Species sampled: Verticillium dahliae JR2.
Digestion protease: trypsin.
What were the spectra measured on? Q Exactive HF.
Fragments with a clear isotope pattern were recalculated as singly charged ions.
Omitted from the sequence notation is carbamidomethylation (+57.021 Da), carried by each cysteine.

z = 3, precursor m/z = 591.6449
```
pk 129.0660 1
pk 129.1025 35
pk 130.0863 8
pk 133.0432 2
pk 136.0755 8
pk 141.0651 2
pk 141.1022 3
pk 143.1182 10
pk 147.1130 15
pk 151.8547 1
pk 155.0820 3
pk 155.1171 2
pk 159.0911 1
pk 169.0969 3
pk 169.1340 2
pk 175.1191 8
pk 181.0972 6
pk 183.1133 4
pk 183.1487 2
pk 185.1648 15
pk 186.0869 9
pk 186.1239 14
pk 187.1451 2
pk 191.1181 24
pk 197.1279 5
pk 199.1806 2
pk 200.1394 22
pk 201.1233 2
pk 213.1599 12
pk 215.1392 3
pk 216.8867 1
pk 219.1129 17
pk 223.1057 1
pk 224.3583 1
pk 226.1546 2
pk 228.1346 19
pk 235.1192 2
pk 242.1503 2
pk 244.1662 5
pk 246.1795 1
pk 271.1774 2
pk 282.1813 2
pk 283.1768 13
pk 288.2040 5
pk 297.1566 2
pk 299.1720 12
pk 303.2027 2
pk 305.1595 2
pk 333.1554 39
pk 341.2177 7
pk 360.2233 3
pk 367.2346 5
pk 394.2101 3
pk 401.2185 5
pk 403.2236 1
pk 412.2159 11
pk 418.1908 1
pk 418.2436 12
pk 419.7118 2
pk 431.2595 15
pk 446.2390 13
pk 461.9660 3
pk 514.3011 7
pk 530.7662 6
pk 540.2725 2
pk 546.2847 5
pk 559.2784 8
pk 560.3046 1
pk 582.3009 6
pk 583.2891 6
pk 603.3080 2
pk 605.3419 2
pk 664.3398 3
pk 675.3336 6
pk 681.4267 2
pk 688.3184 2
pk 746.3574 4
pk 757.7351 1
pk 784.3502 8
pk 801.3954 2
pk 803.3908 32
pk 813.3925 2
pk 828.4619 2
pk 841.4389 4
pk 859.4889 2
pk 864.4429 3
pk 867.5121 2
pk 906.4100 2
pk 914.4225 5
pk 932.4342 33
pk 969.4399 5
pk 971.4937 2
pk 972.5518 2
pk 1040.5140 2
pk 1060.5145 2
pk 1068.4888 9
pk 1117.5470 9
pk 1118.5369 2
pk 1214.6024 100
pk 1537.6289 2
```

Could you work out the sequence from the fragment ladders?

The neutral mass of the precursor (m/z 591.6449, 3+) is 1771.913 Da.

In the y series, reading runs from the C-terminus and begins at water plus a proton (19.018):
y1 147.1130: +128.0952 = K
y2 246.1795: +99.0665 = V
y3 303.2027: +57.0232 = G
y4 360.2233: +57.0206 = G
y5 431.2595: +71.0362 = A
y6 546.2847: +115.0252 = D
y7 675.3336: +129.0489 = E
y8 746.3574: +71.0238 = A
y9 803.3908: +57.0334 = G
y10 932.4342: +129.0434 = E
y11 1060.5145: +128.0803 = K
y12 1117.5470: +57.0325 = G
y13 1214.6024: +97.0554 = P
Between the last y ion and the whole peptide (MH+): 558.32 = an open gap

Beginning at a proton (1.007), read the b ions from the N-terminus:
b2 219.1129: +218.1056 = a mass that would fit A + F
b3 333.1554: +114.0425 = N
b4 446.2390: +113.0836 = L/I

Given the precursor mass, the b ion at 446.2390 and the y ion at 1214.6024 break bonds that are 113.09 apart: L/I

Putting the steps together: [218.1056 Da]NLLPGKEGAEDAGGVK. This is not a full sequence. Mass does not tell L from I, so L stands for either.

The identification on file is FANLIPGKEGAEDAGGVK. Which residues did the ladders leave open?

218.1056 = FA (calculated 218.106)
Total: 1771.910 Da calculated, 1771.913 Da from the precursor.

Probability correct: 99%
Peak assignments:
- y13, 1214.60
- b3, 333.16
- y1-H2O, 129.10
- y10, 932.43
- y9, 803.39
- a2, 191.12
- internal-NL-CO, 200.14
- internal-NL, 228.13
- b2, 219.11
- y1, 147.11
- y5, 431.26
- internal-GK, 186.12
- internal-PGK, 283.18
- b4, 446.24
- internal-ANL, 299.17
- a4, 418.24
- internal-PGKE, 412.22
- internal-AN, 186.09
- y12, 1117.55
- y12^2, 559.28
- y1-NH3, 130.09
- internal-NLI, 341.22
- y11^2, 530.77
- y7, 675.33
- y10-H2O, 914.42
- y6, 546.28
- y8, 746.36
- y4, 360.22
- y14^2, 664.34
- internal-PG, 155.08
- y3, 303.20
- y11, 1060.51
- a3, 305.16
- internal-GA, 129.07
- y2, 246.18